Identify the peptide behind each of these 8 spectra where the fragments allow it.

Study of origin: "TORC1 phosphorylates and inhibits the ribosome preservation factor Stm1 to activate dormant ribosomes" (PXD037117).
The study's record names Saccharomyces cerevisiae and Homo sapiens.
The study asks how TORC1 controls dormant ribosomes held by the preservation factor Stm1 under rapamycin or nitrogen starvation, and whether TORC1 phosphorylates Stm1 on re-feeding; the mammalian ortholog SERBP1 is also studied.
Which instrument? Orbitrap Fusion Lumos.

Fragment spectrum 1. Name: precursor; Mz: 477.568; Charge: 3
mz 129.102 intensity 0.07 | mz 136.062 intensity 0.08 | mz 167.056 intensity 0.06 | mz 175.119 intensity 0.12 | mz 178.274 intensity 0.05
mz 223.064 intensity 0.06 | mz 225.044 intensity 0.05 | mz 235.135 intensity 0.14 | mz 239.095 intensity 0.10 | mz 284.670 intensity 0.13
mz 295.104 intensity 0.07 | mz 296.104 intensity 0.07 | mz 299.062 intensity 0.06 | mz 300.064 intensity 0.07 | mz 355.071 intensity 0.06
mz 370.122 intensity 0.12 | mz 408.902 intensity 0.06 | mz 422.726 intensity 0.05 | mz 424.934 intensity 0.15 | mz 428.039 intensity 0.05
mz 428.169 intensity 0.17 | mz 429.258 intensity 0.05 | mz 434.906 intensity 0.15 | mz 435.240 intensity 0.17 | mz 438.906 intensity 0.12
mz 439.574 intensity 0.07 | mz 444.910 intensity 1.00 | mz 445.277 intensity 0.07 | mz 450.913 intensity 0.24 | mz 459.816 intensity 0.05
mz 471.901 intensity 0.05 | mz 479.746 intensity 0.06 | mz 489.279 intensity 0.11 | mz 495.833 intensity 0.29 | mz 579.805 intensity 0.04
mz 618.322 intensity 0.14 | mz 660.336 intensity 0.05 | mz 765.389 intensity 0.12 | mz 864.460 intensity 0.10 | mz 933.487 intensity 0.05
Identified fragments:
175.12 → y1+
235.14 → b4-H3PO4++
284.67 → b5-H3PO4++
422.73 → b7-H3PO4++
444.91 → p-H3PO4+++
479.75 → b8-H3PO4++
489.28 → y4+
579.81 → b10-H3PO4++
618.32 → y5+
765.39 → y6+
864.46 → y7+
933.49 → y8-H3PO4+
Interpretation: RRSS[+79.9663]VFENISR
Estimated confidence: 70%
Other possibilities: RRS[+79.9663]SVFENISR (prob. 30%)
Localization is not certain.
Measured neutral mass: 1429.682 Da

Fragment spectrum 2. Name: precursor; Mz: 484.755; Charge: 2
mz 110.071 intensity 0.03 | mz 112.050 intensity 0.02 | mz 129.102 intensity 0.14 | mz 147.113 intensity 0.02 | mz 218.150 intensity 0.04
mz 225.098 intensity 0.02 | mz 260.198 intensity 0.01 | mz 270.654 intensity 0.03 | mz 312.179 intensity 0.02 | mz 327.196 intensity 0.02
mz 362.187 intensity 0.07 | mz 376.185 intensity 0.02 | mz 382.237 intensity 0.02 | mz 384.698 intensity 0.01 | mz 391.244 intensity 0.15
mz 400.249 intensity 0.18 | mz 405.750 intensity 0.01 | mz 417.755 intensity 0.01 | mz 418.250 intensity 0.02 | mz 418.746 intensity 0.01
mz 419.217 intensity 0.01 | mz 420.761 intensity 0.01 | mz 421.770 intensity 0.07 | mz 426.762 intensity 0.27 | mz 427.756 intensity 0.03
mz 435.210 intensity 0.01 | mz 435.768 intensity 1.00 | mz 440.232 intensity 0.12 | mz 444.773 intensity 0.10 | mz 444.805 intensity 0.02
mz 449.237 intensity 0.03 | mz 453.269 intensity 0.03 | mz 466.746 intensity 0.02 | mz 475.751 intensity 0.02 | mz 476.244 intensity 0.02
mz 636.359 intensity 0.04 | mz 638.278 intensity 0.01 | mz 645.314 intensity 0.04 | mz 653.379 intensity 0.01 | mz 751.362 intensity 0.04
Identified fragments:
218.15 → y2+
270.65 → b5-H3PO4++
327.20 → b6-H3PO4++
376.19 → b6++
391.24 → b7-H3PO4++
400.25 → y4-H2O+
435.77 → p-H3PO4++
440.23 → b7++
453.27 → b4-H3PO4+
475.75 → p-H2O++
476.24 → p-NH3++
638.28 → b5+
653.38 → b6-H3PO4+
751.36 → b6+
Interpretation: RRAS[+79.9663]SLKA
Estimated confidence: 70%
Other possibilities: RRASS[+79.9663]LKA (prob. 25%)
Localization is not certain.
Measured neutral mass: 967.495 Da

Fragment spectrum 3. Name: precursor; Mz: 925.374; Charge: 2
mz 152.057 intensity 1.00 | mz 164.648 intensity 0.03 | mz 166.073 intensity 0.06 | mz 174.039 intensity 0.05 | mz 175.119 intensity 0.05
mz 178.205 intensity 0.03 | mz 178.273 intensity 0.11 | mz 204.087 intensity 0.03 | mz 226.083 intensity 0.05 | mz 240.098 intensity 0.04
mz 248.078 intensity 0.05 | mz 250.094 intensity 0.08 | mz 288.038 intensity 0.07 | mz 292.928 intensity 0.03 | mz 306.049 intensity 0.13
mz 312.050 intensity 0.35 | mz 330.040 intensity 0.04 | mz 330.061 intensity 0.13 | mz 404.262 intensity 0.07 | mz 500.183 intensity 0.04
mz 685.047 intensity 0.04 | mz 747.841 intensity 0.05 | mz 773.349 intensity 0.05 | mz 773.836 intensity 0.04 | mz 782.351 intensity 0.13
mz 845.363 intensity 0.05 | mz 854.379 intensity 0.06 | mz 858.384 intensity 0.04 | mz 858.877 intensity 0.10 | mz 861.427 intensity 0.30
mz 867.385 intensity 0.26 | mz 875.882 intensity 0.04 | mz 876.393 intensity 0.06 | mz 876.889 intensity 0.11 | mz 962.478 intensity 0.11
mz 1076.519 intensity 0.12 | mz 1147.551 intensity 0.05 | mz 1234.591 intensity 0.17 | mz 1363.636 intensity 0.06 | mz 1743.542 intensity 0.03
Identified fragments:
175.12 → y1+
404.26 → y3+
747.84 → y13++
782.35 → y14-H3PO4++
861.43 → y7+
876.39 → p-H3PO4++
876.89 → p-H3PO4++ M+1
962.48 → y8+
1076.52 → y9+
1147.55 → y10+
1234.59 → y11+
1363.64 → y12+
Interpretation: STS[+79.9663]MESANTPNMDTKR
Estimated confidence: 65%
Other possibilities: S[+79.9663]TSMESANTPNMDTKR (prob. 25%)
Localization is not certain.
Measured neutral mass: 1848.733 Da

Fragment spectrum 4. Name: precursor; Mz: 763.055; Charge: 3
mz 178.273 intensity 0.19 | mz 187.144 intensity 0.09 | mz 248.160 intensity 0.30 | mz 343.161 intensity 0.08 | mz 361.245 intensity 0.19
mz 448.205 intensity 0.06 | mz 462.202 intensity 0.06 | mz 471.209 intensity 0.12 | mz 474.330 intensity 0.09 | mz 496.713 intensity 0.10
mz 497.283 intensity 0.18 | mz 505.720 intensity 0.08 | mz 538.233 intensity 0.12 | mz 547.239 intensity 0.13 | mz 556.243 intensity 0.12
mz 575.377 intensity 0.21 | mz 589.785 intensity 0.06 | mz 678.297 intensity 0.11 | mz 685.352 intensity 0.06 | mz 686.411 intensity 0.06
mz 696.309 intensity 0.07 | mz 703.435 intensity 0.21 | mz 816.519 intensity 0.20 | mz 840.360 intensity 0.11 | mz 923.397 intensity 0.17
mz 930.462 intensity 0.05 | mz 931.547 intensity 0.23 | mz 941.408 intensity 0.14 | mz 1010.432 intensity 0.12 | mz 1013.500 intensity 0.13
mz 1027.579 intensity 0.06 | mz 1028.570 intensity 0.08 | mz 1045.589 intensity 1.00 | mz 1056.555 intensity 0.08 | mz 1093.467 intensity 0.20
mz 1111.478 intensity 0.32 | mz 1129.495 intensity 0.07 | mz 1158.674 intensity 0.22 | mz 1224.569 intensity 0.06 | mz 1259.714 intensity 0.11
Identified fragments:
248.16 → y2+
343.16 → internal-IND
361.25 → y3+
462.20 → b9-H2O++
471.21 → b9++
474.33 → y4+
497.28 → b5-H3PO4+
505.72 → b10-H2O++
556.24 → b11-H2O++
575.38 → y5+
678.30 → b6-H2O+
686.41 → y6-NH3+
696.31 → b6+
703.44 → y6+
816.52 → y7+
840.36 → b8+
923.40 → b9-H2O+
930.46 → b10-H3PO4+
931.55 → y8+
941.41 → b9+
1010.43 → b10-H2O+
1027.58 → y9-H2O+
1028.57 → y9-NH3+
1045.59 → y9+
1111.48 → b11-H2O+
1129.50 → b11+
1158.67 → y10+
1224.57 → b12-H2O+
1259.71 → y11+
Interpretation: RASS[+79.9663]ITSGTSTINDLQTLITK
Estimated confidence: 50%
Other possibilities: RAS[+79.9663]SITSGTSTINDLQTLITK (prob. 45%)
Localization is not certain.
Measured neutral mass: 2286.143 Da

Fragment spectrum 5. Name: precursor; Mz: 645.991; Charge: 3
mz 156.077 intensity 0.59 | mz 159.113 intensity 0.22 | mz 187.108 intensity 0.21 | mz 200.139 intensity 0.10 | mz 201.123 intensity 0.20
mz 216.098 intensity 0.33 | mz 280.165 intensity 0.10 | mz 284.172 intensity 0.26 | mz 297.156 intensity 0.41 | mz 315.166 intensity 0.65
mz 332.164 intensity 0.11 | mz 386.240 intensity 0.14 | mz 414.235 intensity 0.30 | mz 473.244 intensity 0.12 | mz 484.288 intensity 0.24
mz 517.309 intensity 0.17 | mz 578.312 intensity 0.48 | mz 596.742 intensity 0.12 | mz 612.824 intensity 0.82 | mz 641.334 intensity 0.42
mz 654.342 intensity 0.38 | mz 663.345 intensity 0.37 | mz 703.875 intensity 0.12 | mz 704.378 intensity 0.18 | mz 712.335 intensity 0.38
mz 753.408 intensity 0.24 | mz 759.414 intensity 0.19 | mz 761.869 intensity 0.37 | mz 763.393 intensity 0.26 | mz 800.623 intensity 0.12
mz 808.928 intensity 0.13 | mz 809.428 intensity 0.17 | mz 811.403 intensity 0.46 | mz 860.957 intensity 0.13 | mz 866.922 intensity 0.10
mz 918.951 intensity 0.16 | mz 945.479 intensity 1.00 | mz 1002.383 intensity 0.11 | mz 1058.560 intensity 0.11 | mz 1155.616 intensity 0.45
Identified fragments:
156.08 → y1+
159.11 → a2+
187.11 → b2+
201.12 → internal-VT
216.10 → internal-SQ
284.17 → y2+
297.16 → b3-H2O+
315.17 → b3+
386.24 → a4+
414.24 → b4+
473.24 → y8++
484.29 → y4+
578.31 → y10++
612.82 → y11-H3PO4++
663.35 → y12-H3PO4++
712.34 → y12++
759.41 → y6+
761.87 → y13++
811.40 → y14++
866.92 → y15-NH3++
918.95 → y16++
945.48 → y8+
1058.56 → y9+
1155.62 → y10+
Interpretation: VSQVVTS[+79.9663]PIGEFQSIKH
Estimated confidence: 98%
Molecular formula: C83H135N22O29P; Measured neutral mass: 1934.951 Da

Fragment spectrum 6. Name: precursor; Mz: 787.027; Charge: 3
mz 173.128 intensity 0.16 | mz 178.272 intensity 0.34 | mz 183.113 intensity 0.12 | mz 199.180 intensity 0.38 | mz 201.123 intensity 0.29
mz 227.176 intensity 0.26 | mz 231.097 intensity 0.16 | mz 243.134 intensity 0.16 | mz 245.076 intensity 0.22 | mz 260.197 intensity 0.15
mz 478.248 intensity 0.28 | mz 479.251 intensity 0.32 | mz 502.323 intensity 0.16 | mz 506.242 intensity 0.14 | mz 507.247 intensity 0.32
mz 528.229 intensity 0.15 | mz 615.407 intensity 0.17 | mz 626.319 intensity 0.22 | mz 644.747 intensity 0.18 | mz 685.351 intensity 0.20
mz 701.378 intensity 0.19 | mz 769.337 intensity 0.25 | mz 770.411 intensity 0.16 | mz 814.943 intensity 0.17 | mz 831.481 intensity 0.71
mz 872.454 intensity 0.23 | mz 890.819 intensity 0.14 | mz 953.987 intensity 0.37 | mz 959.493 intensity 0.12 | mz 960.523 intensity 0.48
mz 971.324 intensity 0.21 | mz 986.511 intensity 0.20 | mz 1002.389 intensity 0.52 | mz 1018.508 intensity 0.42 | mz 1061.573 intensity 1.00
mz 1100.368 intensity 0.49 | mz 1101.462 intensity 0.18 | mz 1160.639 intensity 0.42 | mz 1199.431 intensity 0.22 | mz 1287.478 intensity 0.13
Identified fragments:
173.13 → a2+
183.11 → b2-H2O+
199.18 → internal-LI-CO
201.12 → b2+
227.18 → internal-LI
231.10 → internal-TE
243.13 → internal-EL
245.08 → internal-ED
260.20 → y2+
502.32 → y4+
528.23 → b5-H3PO4+
615.41 → y5+
831.48 → y7+
960.52 → y8+
971.32 → b8+
1002.39 → b9-H3PO4+
1061.57 → y9+
1100.37 → b9+
1101.46 → b10-H3PO4+
1160.64 → y10+
1199.43 → b10+
Interpretation: VTES[+79.9663]ETEDEVVTESELELIK
Estimated confidence: 75%
Other possibilities: VTESET[+79.9663]EDEVVTESELELIK (prob. 15%); VT[+79.9663]ESETEDEVVTESELELIK (prob. 10%)
Localization is not certain.
Measured neutral mass: 2358.059 Da

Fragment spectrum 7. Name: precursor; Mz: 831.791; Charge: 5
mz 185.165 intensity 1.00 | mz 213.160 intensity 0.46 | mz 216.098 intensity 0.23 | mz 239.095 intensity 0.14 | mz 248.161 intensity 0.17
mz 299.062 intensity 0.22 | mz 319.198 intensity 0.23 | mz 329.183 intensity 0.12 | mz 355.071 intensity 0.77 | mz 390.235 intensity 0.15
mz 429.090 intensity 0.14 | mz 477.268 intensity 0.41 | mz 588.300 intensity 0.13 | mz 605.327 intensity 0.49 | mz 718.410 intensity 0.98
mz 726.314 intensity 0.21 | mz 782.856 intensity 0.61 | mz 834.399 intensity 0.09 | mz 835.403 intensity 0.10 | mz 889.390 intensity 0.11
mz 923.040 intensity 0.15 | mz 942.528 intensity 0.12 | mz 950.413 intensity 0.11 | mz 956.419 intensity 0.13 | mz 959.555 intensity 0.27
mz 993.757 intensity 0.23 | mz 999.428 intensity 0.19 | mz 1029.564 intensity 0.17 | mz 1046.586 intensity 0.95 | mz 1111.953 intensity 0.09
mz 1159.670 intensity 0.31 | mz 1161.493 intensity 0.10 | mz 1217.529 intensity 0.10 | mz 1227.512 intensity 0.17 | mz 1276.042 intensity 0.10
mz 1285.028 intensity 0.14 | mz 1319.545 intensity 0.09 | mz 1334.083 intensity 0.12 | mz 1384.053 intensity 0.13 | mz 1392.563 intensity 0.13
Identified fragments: none
Interpretation: no confident match
Measured neutral mass: 4153.919 Da

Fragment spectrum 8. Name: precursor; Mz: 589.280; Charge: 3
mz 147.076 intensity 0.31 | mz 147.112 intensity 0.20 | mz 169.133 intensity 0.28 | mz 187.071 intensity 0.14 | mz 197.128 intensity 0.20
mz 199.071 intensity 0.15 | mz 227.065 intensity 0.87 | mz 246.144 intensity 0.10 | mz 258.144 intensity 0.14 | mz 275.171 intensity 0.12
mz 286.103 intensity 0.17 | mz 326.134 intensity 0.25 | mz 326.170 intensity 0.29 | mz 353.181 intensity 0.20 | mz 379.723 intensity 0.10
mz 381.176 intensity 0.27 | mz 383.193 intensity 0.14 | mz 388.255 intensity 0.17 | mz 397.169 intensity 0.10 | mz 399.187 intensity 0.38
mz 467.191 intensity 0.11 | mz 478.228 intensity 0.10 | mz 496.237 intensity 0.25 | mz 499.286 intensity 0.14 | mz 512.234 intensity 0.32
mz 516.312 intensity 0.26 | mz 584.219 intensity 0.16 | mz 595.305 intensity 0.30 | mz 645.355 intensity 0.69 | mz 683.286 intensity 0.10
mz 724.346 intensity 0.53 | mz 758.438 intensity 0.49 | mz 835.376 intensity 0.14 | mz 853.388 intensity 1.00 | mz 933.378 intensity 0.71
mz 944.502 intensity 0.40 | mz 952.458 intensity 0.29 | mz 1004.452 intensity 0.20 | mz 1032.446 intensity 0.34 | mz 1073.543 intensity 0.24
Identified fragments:
147.11 → y1+
169.13 → internal-PV-CO
187.07 → internal-EG
197.13 → internal-PV
199.07 → b2-H2O+
258.14 → y2-NH3+
275.17 → y2+
286.10 → b3-H3PO4+
326.17 → internal-PVE
379.72 → y6++
383.19 → internal-PVEG
388.26 → y3+
399.19 → b4-H3PO4+
496.24 → b5-H3PO4+
499.29 → y4-NH3+
512.23 → internal-PVEGE
516.31 → y4+
595.31 → b6-H3PO4+
645.36 → y5+
724.35 → b7-H3PO4+
758.44 → y6+
944.50 → y8+
1073.54 → y9+
Interpretation: ESS[+79.9663]IPVEGELEQLQK
Estimated confidence: 50%
Other possibilities: ES[+79.9663]SIPVEGELEQLQK (prob. 45%)
Localization is not certain.
Measured neutral mass: 1764.818 Da